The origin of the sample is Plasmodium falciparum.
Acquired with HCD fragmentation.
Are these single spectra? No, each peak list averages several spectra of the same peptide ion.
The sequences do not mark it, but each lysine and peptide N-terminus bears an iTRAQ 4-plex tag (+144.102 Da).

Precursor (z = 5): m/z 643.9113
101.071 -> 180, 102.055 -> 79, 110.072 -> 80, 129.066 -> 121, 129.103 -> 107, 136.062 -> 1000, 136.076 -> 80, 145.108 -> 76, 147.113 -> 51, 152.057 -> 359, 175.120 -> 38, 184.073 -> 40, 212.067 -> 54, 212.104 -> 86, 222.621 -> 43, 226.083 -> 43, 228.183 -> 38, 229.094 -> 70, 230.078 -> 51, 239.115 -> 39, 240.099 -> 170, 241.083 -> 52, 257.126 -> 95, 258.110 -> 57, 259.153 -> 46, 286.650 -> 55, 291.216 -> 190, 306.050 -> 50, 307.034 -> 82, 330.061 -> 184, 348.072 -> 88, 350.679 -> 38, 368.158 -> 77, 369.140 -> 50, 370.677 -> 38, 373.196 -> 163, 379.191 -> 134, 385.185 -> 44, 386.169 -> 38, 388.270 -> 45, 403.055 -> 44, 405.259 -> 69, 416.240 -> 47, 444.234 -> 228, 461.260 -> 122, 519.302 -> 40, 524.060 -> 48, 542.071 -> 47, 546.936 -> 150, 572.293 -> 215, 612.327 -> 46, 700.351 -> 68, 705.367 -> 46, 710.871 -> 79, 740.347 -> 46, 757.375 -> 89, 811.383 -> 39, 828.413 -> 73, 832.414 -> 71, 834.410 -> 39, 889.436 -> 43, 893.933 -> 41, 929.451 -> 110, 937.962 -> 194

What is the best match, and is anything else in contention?
NNAQQGAQQEQPNNENKAEENKDNA
How sure: 99%

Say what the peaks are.
ion	m/z
immonium Q	101.071
immonium E	102.055
cleaved tag	145.108
int. QGA	257.126
b1	259.153
int. QQE-H2O	368.158
b2	373.196
int. AQQG	385.185
int. QQE	386.169
a3	416.240
b3	444.234
b4	572.293
b5	700.351
y5	705.367
y10 2+	710.871
b6-NH3	740.347
b6	757.375
b7-NH3	811.383
b7	828.413
y12 2+	832.414
y6	834.410
y13 2+	889.436
y14-NH3 2+	929.451
y14 2+	937.962

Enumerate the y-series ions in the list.
y5, y6, y10, y12, y13 and y14.

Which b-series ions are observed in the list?
b1, b2, b3, b4, b5, b6 and b7.

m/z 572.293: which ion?
The identity of the m/z 572.293 peak is b4: the first 4 residues (NNAQ), charge 1+.